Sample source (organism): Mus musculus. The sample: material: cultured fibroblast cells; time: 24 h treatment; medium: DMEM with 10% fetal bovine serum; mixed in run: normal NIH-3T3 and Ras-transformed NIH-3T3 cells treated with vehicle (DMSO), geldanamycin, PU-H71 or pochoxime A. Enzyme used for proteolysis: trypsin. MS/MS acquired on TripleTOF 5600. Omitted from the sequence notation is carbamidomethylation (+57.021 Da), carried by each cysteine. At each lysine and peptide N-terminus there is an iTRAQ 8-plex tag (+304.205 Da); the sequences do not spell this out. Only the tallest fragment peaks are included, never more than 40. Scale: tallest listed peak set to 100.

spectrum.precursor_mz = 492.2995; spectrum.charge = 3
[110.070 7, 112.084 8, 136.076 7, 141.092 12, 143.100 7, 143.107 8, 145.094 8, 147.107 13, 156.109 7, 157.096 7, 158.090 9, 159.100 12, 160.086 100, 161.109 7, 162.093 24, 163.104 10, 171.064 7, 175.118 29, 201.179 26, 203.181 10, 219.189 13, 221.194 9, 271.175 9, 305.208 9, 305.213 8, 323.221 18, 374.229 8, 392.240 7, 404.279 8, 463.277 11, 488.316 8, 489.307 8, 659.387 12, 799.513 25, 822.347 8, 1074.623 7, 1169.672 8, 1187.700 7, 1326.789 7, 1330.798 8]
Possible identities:
* SAGRPTISLLR: 0.99
Mods: only the fixed ones
Monoisotopic mass: 1473.8934 Da
Share of listed intensity explained: 27%
Protein's organism: Mus musculus
Observed mass: 1473.877 Da
Fragment annotation:
[110.070 7 none, 112.084 8 none, 136.076 7 none, 141.092 12 none, 143.100 7 none, 143.107 8 none, 145.094 8 none, 147.107 13 none, 156.109 7 none, 157.096 7 none, 158.090 9 y1-NH3, 159.100 12 none, 160.086 100 none, 161.109 7 none, 162.093 24 none, 163.104 10 none, 171.064 7 none, 175.118 29 y1, 201.179 26 none, 203.181 10 none, 219.189 13 none, 221.194 9 none, 271.175 9 y2-NH3, 305.208 9 none, 305.213 8 intact tag, 323.221 18 none, 374.229 8 none, 392.240 7 b1, 404.279 8 none, 463.277 11 b2, 488.316 8 y4, 489.307 8 none, 659.387 12 b4-NH3, 799.513 25 y7, 822.347 8 none, 1074.623 7 b8, 1169.672 8 b9-H2O, 1187.700 7 b9, 1326.789 7 none, 1330.798 8 none]